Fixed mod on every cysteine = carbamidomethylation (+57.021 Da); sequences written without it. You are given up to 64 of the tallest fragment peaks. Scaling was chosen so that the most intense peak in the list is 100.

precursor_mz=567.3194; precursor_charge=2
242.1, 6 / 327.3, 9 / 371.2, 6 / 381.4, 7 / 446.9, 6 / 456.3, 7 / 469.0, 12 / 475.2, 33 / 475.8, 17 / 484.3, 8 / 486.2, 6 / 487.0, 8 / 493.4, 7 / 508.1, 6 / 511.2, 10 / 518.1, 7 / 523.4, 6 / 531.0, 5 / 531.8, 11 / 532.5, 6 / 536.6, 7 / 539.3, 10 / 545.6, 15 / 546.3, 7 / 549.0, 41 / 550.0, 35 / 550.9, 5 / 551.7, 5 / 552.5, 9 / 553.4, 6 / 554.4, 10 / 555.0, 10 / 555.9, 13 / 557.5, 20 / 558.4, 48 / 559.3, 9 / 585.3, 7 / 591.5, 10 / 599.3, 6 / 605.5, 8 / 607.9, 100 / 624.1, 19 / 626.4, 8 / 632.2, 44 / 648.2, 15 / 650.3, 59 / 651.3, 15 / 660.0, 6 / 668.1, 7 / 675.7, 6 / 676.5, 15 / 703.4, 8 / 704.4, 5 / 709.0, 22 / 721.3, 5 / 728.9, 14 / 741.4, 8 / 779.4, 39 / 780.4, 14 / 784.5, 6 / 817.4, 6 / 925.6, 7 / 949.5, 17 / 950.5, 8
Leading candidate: ALGIEPSYKR - 0.99
Calculated monoisotopic mass: 1132.6241 Da
Share of listed intensity explained: 30%
Bonds covered: 5 of 9
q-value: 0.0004
Organism: Chlamydomonas reinhardtii
Observed mass: 1132.624 Da
Residues whose order the peaks leave open: P6-R10
Fragment assignments:
242.1, 6 [b3] / 327.3, 9 [a4] / 371.2, 6 [n/a] / 381.4, 7 [n/a] / 446.9, 6 [n/a] / 456.3, 7 [a5] / 469.0, 12 [n/a] / 475.2, 33 [y8^2+] / 475.8, 17 [n/a] / 484.3, 8 [b5] / 486.2, 6 [n/a] / 487.0, 8 [n/a] / 493.4, 7 [n/a] / 508.1, 6 [n/a] / 511.2, 10 [n/a] / 518.1, 7 [n/a] / 523.4, 6 [n/a] / 531.0, 5 [n/a] / 531.8, 11 [y9^2+] / 532.5, 6 [n/a] / 536.6, 7 [n/a] / 539.3, 10 [n/a] / 545.6, 15 [n/a] / 546.3, 7 [n/a] / 549.0, 41 [n/a] / 550.0, 35 [n/a] / 550.9, 5 [n/a] / 551.7, 5 [n/a] / 552.5, 9 [n/a] / 553.4, 6 [n/a] / 554.4, 10 [n/a] / 555.0, 10 [n/a] / 555.9, 13 [n/a] / 557.5, 20 [n/a] / 558.4, 48 [parent-H2O^2+] / 559.3, 9 [n/a] / 585.3, 7 [n/a] / 591.5, 10 [n/a] / 599.3, 6 [n/a] / 605.5, 8 [n/a] / 607.9, 100 [n/a] / 624.1, 19 [n/a] / 626.4, 8 [n/a] / 632.2, 44 [n/a] / 648.2, 15 [n/a] / 650.3, 59 [y5] / 651.3, 15 [y5 M+1] / 660.0, 6 [n/a] / 668.1, 7 [n/a] / 675.7, 6 [n/a] / 676.5, 15 [n/a] / 703.4, 8 [n/a] / 704.4, 5 [n/a] / 709.0, 22 [n/a] / 721.3, 5 [n/a] / 728.9, 14 [n/a] / 741.4, 8 [n/a] / 779.4, 39 [y6] / 780.4, 14 [y6 M+1] / 784.5, 6 [n/a] / 817.4, 6 [n/a] / 925.6, 7 [n/a] / 949.5, 17 [y8] / 950.5, 8 [y8 M+1]

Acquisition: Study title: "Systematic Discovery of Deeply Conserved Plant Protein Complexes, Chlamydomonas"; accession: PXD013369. Sample: Chlamydomonas reinhardtii. Conditions of this sample: run type: fraction series; material: whole cells; fraction: 50. Digested with trypsin. Fragmentation by CID. MS2 resolution: low (0.5 m/z tolerance).